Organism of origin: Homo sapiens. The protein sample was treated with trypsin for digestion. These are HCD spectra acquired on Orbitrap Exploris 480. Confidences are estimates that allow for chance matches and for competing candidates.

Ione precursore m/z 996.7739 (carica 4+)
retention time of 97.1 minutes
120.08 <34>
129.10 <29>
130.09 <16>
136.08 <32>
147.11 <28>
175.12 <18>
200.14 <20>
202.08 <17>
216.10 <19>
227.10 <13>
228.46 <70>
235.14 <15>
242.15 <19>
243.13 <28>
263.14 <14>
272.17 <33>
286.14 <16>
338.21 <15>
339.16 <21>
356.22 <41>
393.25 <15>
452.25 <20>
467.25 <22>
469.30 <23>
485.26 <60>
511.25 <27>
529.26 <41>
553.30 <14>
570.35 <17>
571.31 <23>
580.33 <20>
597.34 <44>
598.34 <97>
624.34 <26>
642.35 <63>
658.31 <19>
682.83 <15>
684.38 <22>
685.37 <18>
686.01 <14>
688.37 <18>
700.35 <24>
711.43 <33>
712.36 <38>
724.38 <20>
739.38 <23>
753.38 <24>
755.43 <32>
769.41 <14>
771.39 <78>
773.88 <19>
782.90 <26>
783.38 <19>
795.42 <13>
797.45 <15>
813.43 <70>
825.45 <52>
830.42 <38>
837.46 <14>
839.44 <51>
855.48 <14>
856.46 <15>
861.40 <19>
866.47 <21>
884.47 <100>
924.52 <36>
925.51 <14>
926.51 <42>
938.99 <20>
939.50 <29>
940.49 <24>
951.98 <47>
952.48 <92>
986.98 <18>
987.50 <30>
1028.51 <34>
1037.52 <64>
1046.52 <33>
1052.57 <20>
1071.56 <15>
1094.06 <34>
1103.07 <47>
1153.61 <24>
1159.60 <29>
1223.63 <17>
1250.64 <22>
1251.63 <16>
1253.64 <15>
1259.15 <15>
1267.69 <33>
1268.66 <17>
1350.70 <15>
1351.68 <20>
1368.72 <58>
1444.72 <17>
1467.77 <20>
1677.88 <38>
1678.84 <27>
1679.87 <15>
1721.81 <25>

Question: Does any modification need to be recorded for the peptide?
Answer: The answer is no.

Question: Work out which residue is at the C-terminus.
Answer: Lysine [K].

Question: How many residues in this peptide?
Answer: It has 36 residues.

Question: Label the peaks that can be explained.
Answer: 120.08 [imm F]; 129.10 [y1-H2O]; 130.09 [y1-NH3]; 136.08 [imm Y]; 147.11 [y1]; 235.14 [a2]; 263.14 [b2]; 286.14 [int IDG]; 393.25 [y3]; 597.34 [y5]; 682.83 [b12++]; 712.36 [y6]; 739.38 [b13++]; 773.88 [b14-H2O++]; 782.90 [b14++]; 825.45 [y7]; 830.42 [b15-H2O++]; 839.44 [b15++]; 924.52 [y8]; 952.48 [b17++]; 986.98 [b18-H2O++]; 987.50 [b18-NH3++]; 1037.52 [b19-H2O++]; 1046.52 [b19++]; 1052.57 [y9]; 1094.06 [b20-H2O++]; 1103.07 [b20++]; 1153.61 [y10]; 1159.60 [b21++]; 1223.63 [b22++]; 1250.64 [y11-NH3]; 1259.15 [b23++]; 1267.69 [y11]; 1350.70 [y12-H2O]; 1351.68 [y12-NH3]; 1368.72 [y12]; 1467.77 [y13]; 1677.88 [b15]

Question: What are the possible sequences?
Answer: VYLVEEHGSVHNLSLPESTLLQAVTNTQVIDGFFVK
Match confidence: 99%